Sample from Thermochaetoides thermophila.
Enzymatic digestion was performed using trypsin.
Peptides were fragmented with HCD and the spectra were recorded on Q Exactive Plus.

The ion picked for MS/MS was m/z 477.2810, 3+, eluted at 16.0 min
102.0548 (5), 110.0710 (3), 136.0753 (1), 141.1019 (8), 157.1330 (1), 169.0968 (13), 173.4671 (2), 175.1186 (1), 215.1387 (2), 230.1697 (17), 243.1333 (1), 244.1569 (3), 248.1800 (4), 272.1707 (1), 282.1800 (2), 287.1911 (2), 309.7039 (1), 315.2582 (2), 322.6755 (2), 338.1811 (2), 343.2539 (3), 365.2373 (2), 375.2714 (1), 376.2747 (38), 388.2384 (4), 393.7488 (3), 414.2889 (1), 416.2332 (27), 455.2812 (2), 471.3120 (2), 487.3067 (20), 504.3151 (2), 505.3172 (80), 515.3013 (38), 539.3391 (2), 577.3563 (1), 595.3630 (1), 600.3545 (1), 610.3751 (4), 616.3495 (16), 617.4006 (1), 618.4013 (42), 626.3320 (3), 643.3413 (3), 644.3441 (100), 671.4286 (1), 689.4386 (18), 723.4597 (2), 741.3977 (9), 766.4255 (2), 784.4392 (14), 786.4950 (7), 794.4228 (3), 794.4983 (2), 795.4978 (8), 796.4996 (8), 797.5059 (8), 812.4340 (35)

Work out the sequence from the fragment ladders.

Neutral mass 1428.821 Da (precursor m/z 477.2810, 3+).

y ladder, read from the C-terminal end, beginning with water plus a proton (19.018):
y1 376.2747: +357.2569 = K(+229.16)
y2 505.3172: +129.0425 = E
y3 618.4013: +113.0841 = L/I
y4 689.4386: +71.0373 = A
y5 786.4950: +97.0564 = P
Subtracting the last y ion from MH+: 643.33 = an unread stretch

With a proton (1.007) as the starting point, the b ladder from the N-terminus reads:
b1 287.1911: +286.1838 = G with the terminal +229.16
b2 416.2332: +129.0421 = E
b3 515.3013: +99.0681 = V
b4 644.3441: +129.0428 = E
b5 741.3977: +97.0536 = P
b6 812.4340: +71.0363 = A
Whole peptide (MH+, less water) minus the last b ion: 599.38 = an unread stretch

[TMT6plex]-GEVEPAIEK[TMT6plex] is the matched peptide, and its calculated mass is 1428.823 Da. Telling L from I takes more than these masses.

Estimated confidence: 99%
Labelled peaks: 102.0548 imm(E), 141.1019 int PA-CO, 169.0968 int PA, 215.1387 int IE-CO, 230.1697 whole tag, 243.1333 int IE, 244.1569 y2-H2O^2, 282.1800 int PAI, 287.1911 b1, 309.7039 y3^2, 376.2747 y1, 388.2384 a2, 393.7488 y5^2, 416.2332 b2, 487.3067 a3, 505.3172 y2, 515.3013 b3, 616.3495 a4, 618.4013 y3, 626.3320 b4-H2O, 644.3441 b4, 671.4286 y4-H2O, 689.4386 y4, 741.3977 b5, 784.4392 a6, 786.4950 y5, 794.4228 b6-H2O, 812.4340 b6